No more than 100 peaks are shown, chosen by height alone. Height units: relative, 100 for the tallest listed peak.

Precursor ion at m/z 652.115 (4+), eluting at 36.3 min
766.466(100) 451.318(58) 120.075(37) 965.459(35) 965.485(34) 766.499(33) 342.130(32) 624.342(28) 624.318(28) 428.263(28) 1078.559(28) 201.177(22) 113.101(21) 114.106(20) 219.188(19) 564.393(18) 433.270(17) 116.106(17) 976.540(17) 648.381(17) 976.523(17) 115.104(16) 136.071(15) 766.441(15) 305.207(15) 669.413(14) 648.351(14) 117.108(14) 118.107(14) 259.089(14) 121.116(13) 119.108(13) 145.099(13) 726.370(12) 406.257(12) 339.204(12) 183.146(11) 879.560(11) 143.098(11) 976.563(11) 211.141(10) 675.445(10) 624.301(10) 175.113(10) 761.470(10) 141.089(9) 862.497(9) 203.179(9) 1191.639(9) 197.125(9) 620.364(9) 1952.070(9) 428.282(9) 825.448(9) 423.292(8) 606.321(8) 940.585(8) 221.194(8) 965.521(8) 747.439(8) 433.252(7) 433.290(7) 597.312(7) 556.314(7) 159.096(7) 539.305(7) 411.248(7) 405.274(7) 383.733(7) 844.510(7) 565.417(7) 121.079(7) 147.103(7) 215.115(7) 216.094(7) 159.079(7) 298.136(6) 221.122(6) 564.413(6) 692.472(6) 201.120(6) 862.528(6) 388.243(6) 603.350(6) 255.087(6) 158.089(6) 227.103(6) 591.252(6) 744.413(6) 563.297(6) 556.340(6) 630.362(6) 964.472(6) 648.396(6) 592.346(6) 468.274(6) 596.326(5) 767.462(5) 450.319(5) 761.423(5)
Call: [+304.2054]-QSQITNPFGSSDVTFQLK[+304.2054] (strong)
Molecular formula: C102[13C]14H185N29[15N]2O36
Monoisotopic mass: 2604.4009 Da
Explained intensity: 25%
Cleavages seen: 8 of 17
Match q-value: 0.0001
Order taken from the database: S2-Q3, I4-T5, P7-V13, T14-F15
Fragment annotation: y1 (451.318) | y2 (564.393) | y3 (692.472) | y5 (940.585) | b1 (433.270) | b3 (648.351) | b5 (862.497) | b6 (976.540) | y3-17 (675.445) | y17-17^2 (1078.559) | b3-18 (630.362) | b4-17 (744.413) | a1 (405.274) | a3 (620.364) | tag reporter (114.106) | tag reporter (115.104) | tag reporter (116.106) | tag reporter (117.108) | tag reporter (118.107) | tag reporter (119.108) | tag reporter (121.116)

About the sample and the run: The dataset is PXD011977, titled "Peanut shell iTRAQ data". The sample was obtained from Arachis hypogaea. Sample conditions: run type: fraction series; material: shell; extract: high-pH reversed-phase peptide fraction; itraq channels: mixed treatment conditions. enzyme=trypsin. The mass spectrometer used for acquisition was TripleTOF 5600.